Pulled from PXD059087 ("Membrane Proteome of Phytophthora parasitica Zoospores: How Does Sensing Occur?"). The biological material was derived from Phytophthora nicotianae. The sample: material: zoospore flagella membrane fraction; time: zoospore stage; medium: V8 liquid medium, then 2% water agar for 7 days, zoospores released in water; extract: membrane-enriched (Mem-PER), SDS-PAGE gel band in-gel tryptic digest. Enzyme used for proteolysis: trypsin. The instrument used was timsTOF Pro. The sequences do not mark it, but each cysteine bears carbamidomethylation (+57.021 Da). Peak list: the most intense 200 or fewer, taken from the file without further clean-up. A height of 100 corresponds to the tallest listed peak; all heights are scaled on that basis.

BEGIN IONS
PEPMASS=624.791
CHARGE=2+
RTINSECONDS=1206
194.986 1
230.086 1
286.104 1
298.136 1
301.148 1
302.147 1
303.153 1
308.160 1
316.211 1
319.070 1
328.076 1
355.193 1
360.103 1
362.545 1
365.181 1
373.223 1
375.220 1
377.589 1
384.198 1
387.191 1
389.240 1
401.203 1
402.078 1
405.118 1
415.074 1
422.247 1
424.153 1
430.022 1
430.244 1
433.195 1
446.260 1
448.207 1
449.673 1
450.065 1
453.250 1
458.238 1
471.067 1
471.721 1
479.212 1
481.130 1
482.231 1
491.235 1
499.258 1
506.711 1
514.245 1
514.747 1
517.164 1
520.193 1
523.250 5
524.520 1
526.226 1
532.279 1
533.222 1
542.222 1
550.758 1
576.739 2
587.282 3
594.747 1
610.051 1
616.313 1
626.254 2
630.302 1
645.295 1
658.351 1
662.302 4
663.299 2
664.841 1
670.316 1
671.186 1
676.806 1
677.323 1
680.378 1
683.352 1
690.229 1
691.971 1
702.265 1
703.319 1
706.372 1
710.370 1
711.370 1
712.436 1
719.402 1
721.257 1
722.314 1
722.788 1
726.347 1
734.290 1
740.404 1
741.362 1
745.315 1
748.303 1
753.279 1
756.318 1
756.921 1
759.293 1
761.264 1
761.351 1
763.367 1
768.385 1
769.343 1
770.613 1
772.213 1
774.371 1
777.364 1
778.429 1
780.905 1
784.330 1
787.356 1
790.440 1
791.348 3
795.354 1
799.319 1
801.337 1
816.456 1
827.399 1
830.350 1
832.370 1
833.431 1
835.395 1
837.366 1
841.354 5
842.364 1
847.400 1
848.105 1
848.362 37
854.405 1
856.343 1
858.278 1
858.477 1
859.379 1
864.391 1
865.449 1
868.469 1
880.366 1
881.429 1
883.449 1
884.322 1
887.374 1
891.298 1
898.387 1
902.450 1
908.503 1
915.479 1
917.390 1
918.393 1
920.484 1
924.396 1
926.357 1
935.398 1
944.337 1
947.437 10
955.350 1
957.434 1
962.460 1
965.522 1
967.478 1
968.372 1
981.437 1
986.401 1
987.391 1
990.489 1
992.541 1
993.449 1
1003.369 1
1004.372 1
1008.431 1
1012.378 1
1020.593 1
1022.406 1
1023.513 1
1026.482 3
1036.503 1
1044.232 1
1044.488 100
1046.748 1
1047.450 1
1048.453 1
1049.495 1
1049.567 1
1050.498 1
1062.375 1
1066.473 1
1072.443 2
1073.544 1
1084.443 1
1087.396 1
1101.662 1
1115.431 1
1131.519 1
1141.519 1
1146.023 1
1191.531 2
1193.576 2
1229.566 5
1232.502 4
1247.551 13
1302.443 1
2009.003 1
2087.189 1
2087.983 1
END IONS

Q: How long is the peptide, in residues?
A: The peptide has 12 residues.

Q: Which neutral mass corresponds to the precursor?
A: The calculation (m/z − 1.00728) × 2 returns 1247.567 Da.

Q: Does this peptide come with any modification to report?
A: Modifications to report: none.

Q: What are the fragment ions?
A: 448.207: y4, 662.302: y6 +VD, 791.348: y7 +E, 848.362: y8 +G, 947.437: y9 +V, 1044.488: y10 +P, 1191.531: y11 +F, 302.147: b3 +GFP, 458.238: b5 +VG, 587.282: b6 +E, 301.148: y3-H2O, 830.350: y8-H2O, 1026.482: y10-H2O, 1084.443: b11-H2O, 430.244: a5, 360.103: int DED, 303.153: b3 iso1

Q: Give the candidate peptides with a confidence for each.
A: GFPVGEVDEDGK
Match confidence: confident
Other contenders: nothing close

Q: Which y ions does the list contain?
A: y4, y6, y7, y8, y9, y10 and y11.